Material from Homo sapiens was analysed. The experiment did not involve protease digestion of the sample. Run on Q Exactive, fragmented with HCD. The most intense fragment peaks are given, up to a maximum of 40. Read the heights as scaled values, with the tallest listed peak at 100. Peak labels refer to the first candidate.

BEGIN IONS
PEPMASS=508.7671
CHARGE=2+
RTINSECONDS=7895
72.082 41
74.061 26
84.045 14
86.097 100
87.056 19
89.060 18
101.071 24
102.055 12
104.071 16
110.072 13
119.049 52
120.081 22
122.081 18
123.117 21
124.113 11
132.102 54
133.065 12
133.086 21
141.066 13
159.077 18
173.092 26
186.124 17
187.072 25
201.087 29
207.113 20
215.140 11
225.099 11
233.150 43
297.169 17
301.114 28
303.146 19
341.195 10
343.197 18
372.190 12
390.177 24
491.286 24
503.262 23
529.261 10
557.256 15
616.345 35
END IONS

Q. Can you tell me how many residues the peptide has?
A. The peptide is 9 residues long.

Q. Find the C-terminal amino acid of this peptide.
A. L/I, leucine or isoleucine.

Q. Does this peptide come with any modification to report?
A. None.

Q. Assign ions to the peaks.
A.
| m/z | ion |
|---|---|
| 132.10 | y1 +L |
| 233.15 | y2 +T |
| 201.09 | b2 +AE |
| 557.26 | b5 +QDL |
| 215.14 | y2-H2O |
| 343.20 | y3-H2O |
| 173.09 | a2 |
| 529.26 | a5 |
| 72.08 | V immonium |
| 74.06 | T immonium |
| 84.05 | E-H2O immonium |
| 86.10 | L/I immonium |
| 101.07 | Q immonium |
| 102.06 | E immonium |

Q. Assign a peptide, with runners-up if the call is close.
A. AEQDLVQTL - very high, 99%

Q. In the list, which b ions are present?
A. b2 and b5.

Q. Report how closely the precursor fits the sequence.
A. That is an error of +1.0 ppm, since the calculated m/z is 508.7666.

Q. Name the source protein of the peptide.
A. Serine/threonine-protein kinase 26 (STK26, Q9P289), residues 342 to 350.